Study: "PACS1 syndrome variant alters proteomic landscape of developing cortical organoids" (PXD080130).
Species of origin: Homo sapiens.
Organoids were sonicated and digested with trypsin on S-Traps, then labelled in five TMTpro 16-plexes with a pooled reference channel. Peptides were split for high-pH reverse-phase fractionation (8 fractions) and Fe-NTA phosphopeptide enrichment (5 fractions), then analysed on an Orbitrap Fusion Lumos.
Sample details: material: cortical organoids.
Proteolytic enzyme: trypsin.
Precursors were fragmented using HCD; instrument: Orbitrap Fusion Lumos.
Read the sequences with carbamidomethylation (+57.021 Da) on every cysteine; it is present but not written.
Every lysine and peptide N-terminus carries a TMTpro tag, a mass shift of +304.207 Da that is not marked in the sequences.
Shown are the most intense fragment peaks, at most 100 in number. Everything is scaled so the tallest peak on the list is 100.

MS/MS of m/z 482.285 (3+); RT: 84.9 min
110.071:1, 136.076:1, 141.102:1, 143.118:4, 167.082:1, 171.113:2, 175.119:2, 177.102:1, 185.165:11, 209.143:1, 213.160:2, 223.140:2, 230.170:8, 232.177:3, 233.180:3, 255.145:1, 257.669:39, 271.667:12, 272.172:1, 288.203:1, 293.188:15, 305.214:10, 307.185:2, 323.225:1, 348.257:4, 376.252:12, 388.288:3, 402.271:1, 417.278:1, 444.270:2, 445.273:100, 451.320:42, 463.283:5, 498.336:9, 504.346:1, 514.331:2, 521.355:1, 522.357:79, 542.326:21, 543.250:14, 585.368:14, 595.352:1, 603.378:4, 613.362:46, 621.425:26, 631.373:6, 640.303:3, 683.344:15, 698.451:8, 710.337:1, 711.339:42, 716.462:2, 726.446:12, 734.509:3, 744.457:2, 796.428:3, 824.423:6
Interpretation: AS[Phospho]PALVAK (prob. 99%)
PTMs: phosphorylation on S2 | Calculated mass: 1443.8348 Da | Matched intensity: 74% | Protein: Signal transducing adapter molecule 1 (STAM, Q92783) | Taxon: Homo sapiens | Order not shown by the fragments: none
Assignments: y1 = 451.320, y2 = 522.357, y3 = 621.425, y4 = 734.509, b1 = 376.252, b2 = 543.250, b3 = 640.303, b4 = 711.339, b5 = 824.423, y2-H2O = 504.346, b2-H3PO4 = 445.273, b3-H3PO4 = 542.326, b4-H3PO4 = 613.362, b5-H3PO4 = 726.446, a1 = 348.257, a4 = 683.344, a5 = 796.428, internal VA-CO = 143.118, internal VA = 171.113, internal LV-CO = 185.165, internal LV = 213.160, whole tag = 305.214